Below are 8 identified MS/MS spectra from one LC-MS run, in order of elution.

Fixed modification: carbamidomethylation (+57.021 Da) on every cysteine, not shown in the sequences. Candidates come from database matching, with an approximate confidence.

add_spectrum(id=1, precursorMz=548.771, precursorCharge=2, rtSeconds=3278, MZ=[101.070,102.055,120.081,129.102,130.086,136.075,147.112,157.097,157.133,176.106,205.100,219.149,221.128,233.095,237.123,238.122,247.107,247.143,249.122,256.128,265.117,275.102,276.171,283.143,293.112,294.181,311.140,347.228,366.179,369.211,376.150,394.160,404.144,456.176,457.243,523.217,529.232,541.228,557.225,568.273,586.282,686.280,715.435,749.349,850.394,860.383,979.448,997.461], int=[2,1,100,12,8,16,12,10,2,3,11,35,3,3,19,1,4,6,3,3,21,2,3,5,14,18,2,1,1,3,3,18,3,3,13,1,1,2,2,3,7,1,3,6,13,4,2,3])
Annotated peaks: 147.112 (y1 +K); 294.181 (y2 +F); 457.243 (y3 +Y); 586.282 (y4 +E); 749.349 (y5 +Y); 850.394 (y6 +T); 997.461 (y7 +F); 247.143 (b2 +VF); 129.102 (y1-H2O); 130.086 (y1-NH3); 276.171 (y2-H2O); 568.273 (y4-H2O); 979.448 (y7-H2O); 219.149 (a2); 221.128 (FT-CO internal); 237.123 (TY-CO internal); 247.107 (TY-H2O internal); 249.122 (FT internal); 265.117 (TY internal); 275.102 (YE-H2O internal); 283.143 (YF-CO internal); 293.112 (YE internal); 311.140 (YF internal); 376.150 (TYE-H2O internal); 394.160 (TYE internal); 456.176 (YEY internal); 541.228 (FTYE internal); 557.225 (TYEY internal); 102.055 (imm E); 120.081 (imm F); 136.075 (imm Y)
Putative IDs:
1. VFTYEYFK - 99%

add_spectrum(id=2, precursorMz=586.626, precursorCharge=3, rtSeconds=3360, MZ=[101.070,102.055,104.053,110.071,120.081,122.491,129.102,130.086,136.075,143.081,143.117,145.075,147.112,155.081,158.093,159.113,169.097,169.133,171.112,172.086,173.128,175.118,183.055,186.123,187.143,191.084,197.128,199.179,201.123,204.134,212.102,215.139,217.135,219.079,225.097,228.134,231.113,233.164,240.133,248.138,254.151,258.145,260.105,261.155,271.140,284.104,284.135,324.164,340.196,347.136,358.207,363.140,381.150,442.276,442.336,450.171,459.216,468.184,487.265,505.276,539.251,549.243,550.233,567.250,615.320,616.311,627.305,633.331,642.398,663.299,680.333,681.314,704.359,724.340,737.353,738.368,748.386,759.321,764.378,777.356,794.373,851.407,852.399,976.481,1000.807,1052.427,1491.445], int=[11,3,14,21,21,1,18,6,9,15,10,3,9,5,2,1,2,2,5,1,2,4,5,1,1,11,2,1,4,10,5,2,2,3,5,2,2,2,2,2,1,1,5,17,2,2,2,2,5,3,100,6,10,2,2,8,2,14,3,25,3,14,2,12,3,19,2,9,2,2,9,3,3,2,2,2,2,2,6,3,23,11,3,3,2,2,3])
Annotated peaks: 147.112 (y1 +K); 204.134 (y2 +G); 261.155 (y3 +G); 358.207 (y4 +P); 505.276 (y5 +F); 633.331 (y6 +Q); 764.378 (y7 +M); 851.407 (y8 +S); 381.150 (b3 +NEH); 468.184 (b4 +S); 567.250 (b5 +V); 680.333 (b6 +L); 737.353 (b7 +G); 794.373 (b8 +G); 627.305 (b12++); 129.102 (y1-H2O); 130.086 (y1-NH3); 186.123 (y2-H2O); 340.196 (y4-H2O); 616.311 (y6-NH3); 363.140 (b3-H2O); 450.171 (b4-H2O); 549.243 (b5-H2O); 663.299 (b6-NH3); 777.356 (b8-NH3); 976.481 (b10-H2O); 143.117 (LG-CO internal); 155.081 (PG internal); 171.112 (LG internal); 173.128 (LS-CO internal); 191.084 (SM-CO internal); 201.123 (LS internal); 212.102 (PGG internal); 219.079 (SM internal); 225.097 (HS internal); 228.134 (LGG internal); 240.133 (GLS-H2O internal); 258.145 (GLS internal); 260.105 (MQ internal); 324.164 (HSV internal); 347.136 (SMQ internal); 101.070 (imm Q); 102.055 (imm E); 104.053 (imm M); 110.071 (imm H); 120.081 (imm F)
Putative IDs:
1. NEHSVLGGLSMQFPGGK - 99%

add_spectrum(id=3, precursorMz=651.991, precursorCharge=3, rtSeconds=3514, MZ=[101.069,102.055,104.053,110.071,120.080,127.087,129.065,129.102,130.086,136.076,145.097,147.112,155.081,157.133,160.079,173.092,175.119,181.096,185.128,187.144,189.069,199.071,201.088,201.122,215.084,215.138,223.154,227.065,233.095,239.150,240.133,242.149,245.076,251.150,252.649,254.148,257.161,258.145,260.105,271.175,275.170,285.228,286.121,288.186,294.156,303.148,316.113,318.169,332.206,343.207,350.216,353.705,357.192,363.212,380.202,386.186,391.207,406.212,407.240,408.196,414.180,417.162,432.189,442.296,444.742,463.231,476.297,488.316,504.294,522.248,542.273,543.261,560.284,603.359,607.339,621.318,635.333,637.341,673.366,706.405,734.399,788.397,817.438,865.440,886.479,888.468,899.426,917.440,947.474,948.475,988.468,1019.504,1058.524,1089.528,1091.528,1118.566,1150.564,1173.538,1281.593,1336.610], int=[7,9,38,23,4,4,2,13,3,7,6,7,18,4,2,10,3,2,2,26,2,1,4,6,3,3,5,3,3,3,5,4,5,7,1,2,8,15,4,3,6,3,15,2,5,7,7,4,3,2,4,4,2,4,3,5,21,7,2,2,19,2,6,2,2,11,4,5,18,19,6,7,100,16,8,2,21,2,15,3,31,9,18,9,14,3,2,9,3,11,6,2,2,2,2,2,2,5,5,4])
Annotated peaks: 147.112 (y1 +K); 275.170 (y2 +Q); 406.212 (y3 +M); 463.231 (y4 +G); 560.284 (y5 +P); 673.366 (y6 +L); 788.397 (y7 +D); 917.440 (y8 +E); 988.468 (y9 +A); 1089.528 (y10 +T); 286.121 (b3 +MPG); 522.248 (b5 +VH); 635.333 (b6 +I); 318.169 (b6++); 734.399 (b7 +V); 865.440 (b8 +M); 1281.593 (b12); 129.102 (y1-H2O); 130.086 (y1-NH3); 257.161 (y2-H2O); 258.145 (y2-NH3); 543.261 (y5-NH3); 386.186 (y7-NH3++); 899.426 (y8-H2O); 948.475 (b9-H2O); 1019.504 (b10-H2O); 607.339 (a6); 706.405 (a7); 127.087 (PG-CO internal); 145.097 (TA-CO internal); 155.081 (PG internal); 173.092 (TA internal); 189.069 (GM internal); 201.088 (AE internal); 215.084 (MT-H2O internal); 223.154 (HI-CO internal); 227.065 (ED-H2O internal); 233.095 (MT internal); 245.076 (ED internal); 251.150 (HI internal); 254.148 (PGV internal); 260.105 (MQ internal); 294.156 (GVH internal); 316.113 (AED internal); 350.216 (VHI internal); 391.207 (PGVH internal); 407.240 (GVHI internal); 414.180 (PGMQ internal); 417.162 (TAED internal); 504.294 (PGVHI internal); 603.359 (PGVHIV internal); 101.069 (imm Q); 102.055 (imm E); 104.053 (imm M); 110.071 (imm H)
Putative IDs:
1. MPGVHIVMTAEDLPGMQK - 99%

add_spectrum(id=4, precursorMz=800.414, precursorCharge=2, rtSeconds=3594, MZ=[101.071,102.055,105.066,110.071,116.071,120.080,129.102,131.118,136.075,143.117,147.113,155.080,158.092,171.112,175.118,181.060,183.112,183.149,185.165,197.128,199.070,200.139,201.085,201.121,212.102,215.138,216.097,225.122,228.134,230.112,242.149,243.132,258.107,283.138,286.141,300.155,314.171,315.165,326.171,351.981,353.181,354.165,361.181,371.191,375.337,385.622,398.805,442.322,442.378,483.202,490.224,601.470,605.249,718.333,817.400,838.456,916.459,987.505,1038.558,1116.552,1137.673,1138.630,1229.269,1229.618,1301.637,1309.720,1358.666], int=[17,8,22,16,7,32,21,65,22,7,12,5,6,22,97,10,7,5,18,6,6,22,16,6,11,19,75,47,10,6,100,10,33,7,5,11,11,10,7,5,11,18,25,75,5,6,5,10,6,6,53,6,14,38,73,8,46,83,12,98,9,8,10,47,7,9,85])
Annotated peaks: 175.118 (y1 +R); 361.181 (y3 +AD); 490.224 (y4 +E); 605.249 (y5 +D); 718.333 (y6 +I); 817.400 (y7 +V); 987.505 (y9 +AV); 1116.552 (y10 +E); 1358.666 (y12 +EI); 242.149 (b2 +LQ); 371.191 (b3 +E); 158.092 (y1-NH3); 225.122 (b2-NH3); 353.181 (b3-H2O); 354.165 (b3-NH3); 143.117 (AV-CO internal); 171.112 (AV internal); 201.085 (EA internal); 215.138 (EI-CO internal); 230.112 (QE-CO internal); 243.132 (EI internal); 258.107 (QE internal); 300.155 (EAV internal); 314.171 (IEA internal); 101.071 (imm Q); 102.055 (imm E)
Putative IDs:
1. LQEIEAVVIDEADR - 99%

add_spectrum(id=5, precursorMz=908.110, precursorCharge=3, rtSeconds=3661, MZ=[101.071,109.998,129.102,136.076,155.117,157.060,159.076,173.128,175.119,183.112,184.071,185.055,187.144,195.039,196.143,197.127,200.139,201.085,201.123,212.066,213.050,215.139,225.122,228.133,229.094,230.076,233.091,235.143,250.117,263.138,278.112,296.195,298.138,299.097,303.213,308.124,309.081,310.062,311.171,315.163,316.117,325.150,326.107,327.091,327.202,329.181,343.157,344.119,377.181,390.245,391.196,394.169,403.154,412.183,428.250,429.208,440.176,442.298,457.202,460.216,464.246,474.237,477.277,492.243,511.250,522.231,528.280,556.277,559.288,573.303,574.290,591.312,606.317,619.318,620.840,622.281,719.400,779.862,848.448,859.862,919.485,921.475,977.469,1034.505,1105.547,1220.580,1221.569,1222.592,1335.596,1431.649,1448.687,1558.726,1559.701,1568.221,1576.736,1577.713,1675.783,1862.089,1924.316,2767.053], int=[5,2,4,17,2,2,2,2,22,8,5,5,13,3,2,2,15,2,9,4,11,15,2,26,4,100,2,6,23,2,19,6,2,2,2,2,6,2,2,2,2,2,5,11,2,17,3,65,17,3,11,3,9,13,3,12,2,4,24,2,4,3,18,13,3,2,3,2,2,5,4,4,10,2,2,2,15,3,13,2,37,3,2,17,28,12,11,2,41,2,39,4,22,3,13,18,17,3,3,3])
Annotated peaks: 175.119 (y1 +R); 303.213 (y2 +K); 390.245 (y3 +S); 477.277 (y4 +S); 606.317 (y5 +E); 719.400 (y6 +I); 848.448 (y7 +E); 919.485 (y8 +A); 1034.505 (y9 +D); 1105.547 (y10 +A); 1220.580 (y11 +D); 1335.596 (y12 +D); 1448.687 (y13 +L); 1576.736 (y14 +Q); 230.076 (b2 +ND); 344.119 (b3 +N); 457.202 (b4 +I); 556.277 (b5 +V); 1431.649 (y13-NH3); 1558.726 (y14-H2O); 1559.701 (y14-NH3); 779.862 (y14-H2O++); 212.066 (b2-H2O); 213.050 (b2-NH3); 326.107 (b3-H2O); 327.091 (b3-NH3); 440.176 (b4-NH3); 429.208 (a4); 528.280 (a5); 173.128 (VT-CO internal); 183.112 (VT-H2O internal); 187.144 (TI-CO internal); 197.127 (TI-H2O internal); 200.139 (NI-CO internal); 201.085 (AE internal); 201.123 (VT internal); 215.139 (TI internal); 228.133 (NI internal); 235.143 (YV-CO internal); 250.117 (NY-CO internal); 263.138 (YV internal); 278.112 (NY internal); 311.171 (TIN-H2O internal); 327.202 (NIV internal); 329.181 (TIN internal); 377.181 (NYV internal); 391.196 (INY internal); 428.250 (NIVT internal); 492.243 (TINY internal); 101.071 (imm Q); 136.076 (imm Y)
Putative IDs:
1. NDNIVTINYVQLDDADAEIESSKR - 99%

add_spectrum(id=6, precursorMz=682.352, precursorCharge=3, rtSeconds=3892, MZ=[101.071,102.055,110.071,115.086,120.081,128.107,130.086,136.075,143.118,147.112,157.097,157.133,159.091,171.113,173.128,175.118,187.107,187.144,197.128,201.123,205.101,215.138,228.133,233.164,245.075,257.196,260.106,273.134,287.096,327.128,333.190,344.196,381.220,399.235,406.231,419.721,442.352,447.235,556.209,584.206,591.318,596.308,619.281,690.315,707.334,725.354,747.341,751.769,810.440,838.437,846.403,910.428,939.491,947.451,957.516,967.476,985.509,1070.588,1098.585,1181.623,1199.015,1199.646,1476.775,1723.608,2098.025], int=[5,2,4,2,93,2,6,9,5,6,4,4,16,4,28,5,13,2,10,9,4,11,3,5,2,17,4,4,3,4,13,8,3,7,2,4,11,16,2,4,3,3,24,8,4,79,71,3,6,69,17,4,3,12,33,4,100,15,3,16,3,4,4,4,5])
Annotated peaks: 147.112 (y1 +K); 333.190 (y2 +W); 447.235 (y3 +N); 619.281 (y5 +GD); 690.315 (y6 +A); 747.341 (y7 +G); 846.403 (y8 +V); 947.451 (y9 +T); 399.235 (b3 +ELR); 725.354 (b6 +PND); 838.437 (b7 +L); 419.721 (b7++); 985.509 (b8 +F); 1098.585 (b9 +I); 1199.646 (b10 +T); 130.086 (y1-NH3); 381.220 (b3-H2O); 707.334 (b6-H2O); 1181.623 (b10-H2O); 591.318 (b10-H2O++); 102.055 (a1); 215.138 (a2); 810.440 (a7); 957.516 (a8); 1070.588 (a9); 157.097 (VG internal); 173.128 (TV-CO internal); 201.123 (TV internal); 228.133 (VGA internal); 287.096 (GDN internal); 327.128 (PND internal); 120.081 (imm F); 159.091 (imm W)
Putative IDs:
1. ELRPNDLFITVGAGDNWK - 99%

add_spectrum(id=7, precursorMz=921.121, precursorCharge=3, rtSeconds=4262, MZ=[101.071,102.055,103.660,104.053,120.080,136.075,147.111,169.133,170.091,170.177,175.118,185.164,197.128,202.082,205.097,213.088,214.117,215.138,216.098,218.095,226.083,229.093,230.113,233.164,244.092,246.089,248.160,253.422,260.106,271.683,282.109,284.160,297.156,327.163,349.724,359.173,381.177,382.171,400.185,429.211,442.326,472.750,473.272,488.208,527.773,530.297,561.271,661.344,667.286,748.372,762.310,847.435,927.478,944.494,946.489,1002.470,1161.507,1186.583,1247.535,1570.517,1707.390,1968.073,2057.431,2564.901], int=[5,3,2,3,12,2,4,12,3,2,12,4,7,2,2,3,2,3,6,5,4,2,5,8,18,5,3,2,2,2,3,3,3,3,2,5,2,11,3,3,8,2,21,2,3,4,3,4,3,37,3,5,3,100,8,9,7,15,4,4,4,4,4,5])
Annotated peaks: 175.118 (y1 +R); 530.297 (y4 +QNI); 661.344 (y5 +M); 748.372 (y6 +S); 847.435 (y7 +V); 944.494 (y8 +P); 472.750 (y8++); 1186.583 (y11 +GGQ); 244.092 (b2 +EN); 400.185 (b4 +VG); 927.478 (y8-NH3); 527.773 (y9-H2O++); 226.083 (b2-H2O); 382.171 (b4-H2O); 102.055 (a1); 216.098 (a2); 169.133 (PV-CO internal); 197.128 (PV internal); 202.082 (NS internal); 214.117 (NV internal); 215.138 (TI internal); 229.093 (NN internal); 260.106 (MQ internal); 284.160 (PVS internal); 101.071 (imm Q); 104.053 (imm M)
Putative IDs:
1. ENVGMIVMTITNNSAGGQPVSMQNIR - 90%

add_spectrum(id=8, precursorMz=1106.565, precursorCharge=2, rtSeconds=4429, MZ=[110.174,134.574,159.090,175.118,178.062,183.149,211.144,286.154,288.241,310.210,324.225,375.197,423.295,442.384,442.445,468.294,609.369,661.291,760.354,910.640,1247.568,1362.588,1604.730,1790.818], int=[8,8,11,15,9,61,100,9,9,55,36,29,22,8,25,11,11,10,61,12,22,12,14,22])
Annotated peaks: 175.118 (y1 +R); 375.197 (y3 +AE); 661.291 (y6 +GND); 760.354 (y7 +V); 1247.568 (y12); 1362.588 (y13 +D); 211.144 (b2 +IP); 324.225 (b3 +I); 423.295 (b4 +V); 609.369 (b5 +W); 286.154 (y2-H2O); 183.149 (a2); 310.210 (PIV internal); 159.090 (imm W)
Putative IDs:
1. IPIVWLQDTTGIDVGNDAER - 99%

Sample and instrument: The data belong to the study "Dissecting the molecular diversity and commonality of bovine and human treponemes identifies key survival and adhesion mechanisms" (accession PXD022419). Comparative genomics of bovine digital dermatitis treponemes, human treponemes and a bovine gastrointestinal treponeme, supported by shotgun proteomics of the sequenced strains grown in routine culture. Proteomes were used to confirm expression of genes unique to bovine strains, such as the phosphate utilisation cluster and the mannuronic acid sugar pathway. Proteins were digested with trypsin. The mass spectrometer used for acquisition was Q Exactive.